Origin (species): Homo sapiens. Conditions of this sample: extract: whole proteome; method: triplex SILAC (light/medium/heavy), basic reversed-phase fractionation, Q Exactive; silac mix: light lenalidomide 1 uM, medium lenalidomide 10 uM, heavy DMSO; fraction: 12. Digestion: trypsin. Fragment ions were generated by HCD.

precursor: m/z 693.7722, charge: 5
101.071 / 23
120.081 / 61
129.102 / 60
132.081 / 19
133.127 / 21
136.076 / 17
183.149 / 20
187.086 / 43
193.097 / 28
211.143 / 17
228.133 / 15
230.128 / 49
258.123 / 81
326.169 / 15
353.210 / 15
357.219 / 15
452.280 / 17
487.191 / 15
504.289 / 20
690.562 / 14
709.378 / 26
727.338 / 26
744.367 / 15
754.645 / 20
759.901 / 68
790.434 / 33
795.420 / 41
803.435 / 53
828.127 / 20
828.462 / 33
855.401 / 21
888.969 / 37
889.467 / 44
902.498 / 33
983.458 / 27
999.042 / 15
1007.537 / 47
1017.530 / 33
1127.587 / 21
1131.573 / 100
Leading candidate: IPINC(cam)EQQINLKPIDVATDEIKDKTAELQK (prob. 90%)
Elemental formula: C150H254N40O51S
Calculated monoisotopic mass: 3463.8232 Da
Bond coverage: 10 of 29
From protein: Dedicator of cytokinesis protein 11 (DOCK11, Q5JSL3)
Location: 1902-1931
Residues whose order the peaks leave open: I1-P2, I3-E6, N10-K12, P13-D15, D19-K30
Ions assigned: 101.071 is Q immonium, 129.102 is y(1)-H2O, 183.149 is a(2), 211.143 is b(2), 326.169 is int PID, 709.378 is y(12) 2+, 727.338 is b(6), 759.901 is y(13) 2+, 790.434 is y(21) 3+, 795.420 is y(14) 2+, 828.127 is y(22) 3+, 828.462 is y(22) 3+ iso1, 855.401 is b(7), 888.969 is b(15) 2+, 889.467 is b(15) 2+ iso1, 983.458 is b(8), 1007.537 is y(18) 2+